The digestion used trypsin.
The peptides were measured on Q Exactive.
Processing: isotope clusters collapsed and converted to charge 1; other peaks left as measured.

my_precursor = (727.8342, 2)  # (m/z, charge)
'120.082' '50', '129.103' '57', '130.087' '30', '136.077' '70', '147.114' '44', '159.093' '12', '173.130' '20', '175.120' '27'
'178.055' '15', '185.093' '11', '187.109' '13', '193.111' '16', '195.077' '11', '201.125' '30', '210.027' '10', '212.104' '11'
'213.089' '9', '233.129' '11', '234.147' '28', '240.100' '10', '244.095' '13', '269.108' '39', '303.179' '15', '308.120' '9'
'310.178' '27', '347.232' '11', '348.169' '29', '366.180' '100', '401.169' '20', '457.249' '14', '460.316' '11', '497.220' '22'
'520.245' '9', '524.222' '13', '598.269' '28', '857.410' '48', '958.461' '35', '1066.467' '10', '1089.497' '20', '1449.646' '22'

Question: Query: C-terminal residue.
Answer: Lysine (K).

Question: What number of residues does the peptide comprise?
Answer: Residue count: 12.

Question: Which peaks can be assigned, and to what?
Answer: 120.082 [imm F]; 129.103 [y1-H2O]; 130.087 [y1-NH3]; 136.077 [imm Y]; 147.114 [y1]; 185.093 [int PS]; 201.125 [a2]; 269.108 [int HM]; 310.178 [y2]; 348.169 [b6^2]; 366.180 [b3]; 401.169 [int PSTD]; 457.249 [y3]; 497.220 [b4]; 598.269 [b5]; 857.410 [y7]; 958.461 [y8]; 1089.497 [y9]

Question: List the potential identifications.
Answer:
1. DIHMTPSTDFYK (0.99)

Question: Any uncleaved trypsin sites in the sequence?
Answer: No.

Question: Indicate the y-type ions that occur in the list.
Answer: y1, y2, y3, y7, y8 and y9.